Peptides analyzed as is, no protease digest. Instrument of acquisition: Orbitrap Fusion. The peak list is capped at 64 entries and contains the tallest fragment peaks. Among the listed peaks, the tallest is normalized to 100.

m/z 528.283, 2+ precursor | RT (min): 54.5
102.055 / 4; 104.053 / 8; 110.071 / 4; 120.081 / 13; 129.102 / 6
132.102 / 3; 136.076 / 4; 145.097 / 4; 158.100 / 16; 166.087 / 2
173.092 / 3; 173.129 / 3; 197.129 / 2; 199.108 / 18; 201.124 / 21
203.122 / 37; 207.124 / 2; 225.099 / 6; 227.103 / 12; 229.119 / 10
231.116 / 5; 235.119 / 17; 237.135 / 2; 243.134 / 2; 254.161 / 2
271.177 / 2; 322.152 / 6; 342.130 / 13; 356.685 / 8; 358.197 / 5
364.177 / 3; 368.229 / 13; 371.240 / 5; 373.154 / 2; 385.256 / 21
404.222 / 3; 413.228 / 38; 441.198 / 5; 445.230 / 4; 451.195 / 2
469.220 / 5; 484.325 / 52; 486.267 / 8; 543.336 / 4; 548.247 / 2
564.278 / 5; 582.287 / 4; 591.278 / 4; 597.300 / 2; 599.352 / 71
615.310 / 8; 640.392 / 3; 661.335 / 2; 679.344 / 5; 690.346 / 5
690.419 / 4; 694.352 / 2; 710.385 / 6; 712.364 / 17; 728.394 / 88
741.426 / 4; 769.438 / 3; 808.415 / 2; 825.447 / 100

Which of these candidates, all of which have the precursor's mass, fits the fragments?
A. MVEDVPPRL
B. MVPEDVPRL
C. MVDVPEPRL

B, sequence MVPEDVPRL. In terms of matched b and y ions, the counts are 5 for A, 8 for B and 5 for C.

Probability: 99%
Fragment matches:
  132.102 y1+
  385.256 y3+
  484.325 y4+
  599.352 y5+
  728.394 y6+
  825.447 y7+
  413.228 y7++
  231.116 b2+
  271.177 y2-NH3+
  368.229 y3-NH3+
  710.385 y6-H2O+
  808.415 y7-NH3+
  404.222 y7-H2O++
  203.122 a2+
  197.129 internal VP
  199.108 internal PE-CO
  227.103 internal PE
  254.161 internal PR
  342.130 internal PED
  441.198 internal VPED
  694.352 internal PEDVPR
  102.055 imm E
  104.053 imm M
Likely co-fragmented peptide: VEFPHSPEI (2+), giving b2+ 229.119, y3+ 358.197, y4+ 445.230, y5+ 582.287, y6+ 679.344